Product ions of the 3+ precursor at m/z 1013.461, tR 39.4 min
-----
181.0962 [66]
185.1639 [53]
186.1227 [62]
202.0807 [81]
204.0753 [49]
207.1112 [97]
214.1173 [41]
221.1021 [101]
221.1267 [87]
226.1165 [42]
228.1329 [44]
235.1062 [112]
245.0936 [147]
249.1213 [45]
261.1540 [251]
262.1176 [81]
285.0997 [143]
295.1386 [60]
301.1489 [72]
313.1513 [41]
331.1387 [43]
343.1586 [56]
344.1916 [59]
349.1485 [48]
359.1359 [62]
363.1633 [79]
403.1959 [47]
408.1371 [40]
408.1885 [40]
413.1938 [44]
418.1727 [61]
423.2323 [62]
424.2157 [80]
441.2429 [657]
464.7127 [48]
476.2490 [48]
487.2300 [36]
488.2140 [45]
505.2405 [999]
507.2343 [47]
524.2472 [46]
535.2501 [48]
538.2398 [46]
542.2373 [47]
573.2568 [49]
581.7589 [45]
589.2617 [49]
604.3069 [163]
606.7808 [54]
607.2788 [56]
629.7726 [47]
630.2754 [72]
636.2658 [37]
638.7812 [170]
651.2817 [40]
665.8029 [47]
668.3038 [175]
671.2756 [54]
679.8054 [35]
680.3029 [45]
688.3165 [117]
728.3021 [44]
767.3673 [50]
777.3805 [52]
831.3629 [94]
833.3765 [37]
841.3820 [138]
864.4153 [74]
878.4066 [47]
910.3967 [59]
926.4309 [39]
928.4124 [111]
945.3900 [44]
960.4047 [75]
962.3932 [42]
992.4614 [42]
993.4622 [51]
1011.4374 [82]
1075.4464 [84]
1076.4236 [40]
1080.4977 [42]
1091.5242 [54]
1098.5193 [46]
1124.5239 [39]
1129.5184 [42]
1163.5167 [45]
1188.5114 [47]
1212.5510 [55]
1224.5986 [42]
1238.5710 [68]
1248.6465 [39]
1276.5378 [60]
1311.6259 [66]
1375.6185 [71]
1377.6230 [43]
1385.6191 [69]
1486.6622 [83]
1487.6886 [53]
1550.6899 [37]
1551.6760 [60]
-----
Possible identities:
  M[Oxidation]HKEEGLSFSNVITFNLDEYYPM[Oxidation]NK (prob. 99%)
Mods: oxidation on M1 and oxidation on M23; Molecular formula: C135H200N32O44S2; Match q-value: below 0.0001; Organism: Flavobacterium johnsoniae
Fragment ions: 186.1227 int(NV-CO) | 202.0807 int(SN) | 207.1112 int(SF-CO) | 214.1173 int(NV) | 221.1021 b2-CH4SO | 221.1267 int(TF-CO) | 228.1329 int(NL) | 235.1062 int(SF) | 245.0936 int(PM[Oxidation]) | 249.1213 int(TF) | 261.1540 y2 | 262.1176 int(FN) | 285.0997 b2 | 301.1489 int(SNV) | 331.1387 int(FSN-H2O) | 343.1586 int(NLD) | 344.1916 y3-CH4SO | 349.1485 int(FSN) | 359.1359 int(PM[Oxidation]N) | 363.1633 int(TFN) | 408.1371 int(DEY) | 408.1885 y3 | 413.1938 b3 | 441.2429 y4-CH4SO | 464.7127 b8^2 | 476.2490 int(ITFN) | 487.2300 y4-H2O | 488.2140 y4-NH3 | 505.2405 y4 | 538.2398 b9^2 | 542.2373 b4 | 581.7589 b10^2 | 604.3069 y5-CH4SO | 607.2788 b5-CH4SO | 629.7726 b11-H2O^2 | 630.2754 b11-NH3^2 | 638.7812 b11^2 | 651.2817 y5-NH3 | 668.3038 y5 | 671.2756 b5 | 679.8054 b12-NH3^2 | 680.3029 b12-NH3^2 isotope | 688.3165 b12^2 | 728.3021 b6 | 767.3673 y6-CH4SO | 777.3805 b7-CH4SO | 831.3629 y6 | 841.3820 b7 | 864.4153 b8-CH4SO | 910.3967 b8-H2O | 928.4124 b8 | 960.4047 y7 | 1011.4374 y8-CH4SO | 1075.4464 y8 | 1098.5193 b10-CH4SO | 1124.5239 y9-CH4SO | 1188.5114 y9 | 1212.5510 b11-CH4SO | 1276.5378 b11 | 1311.6259 b12-CH4SO | 1375.6185 b12 | 1377.6230 y23^2 | 1385.6191 y11-CH4SO | 1550.6899 y12

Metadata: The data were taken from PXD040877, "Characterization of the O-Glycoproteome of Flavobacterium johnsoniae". The sample was sourced from Flavobacterium johnsoniae UW101. Experimental condition: strain: UW101; material: soluble fraction; extract: SDS-PAGE gel bands, trypsin digest. The proteins had been digested by trypsin. Instrument used: Orbitrap Fusion Lumos.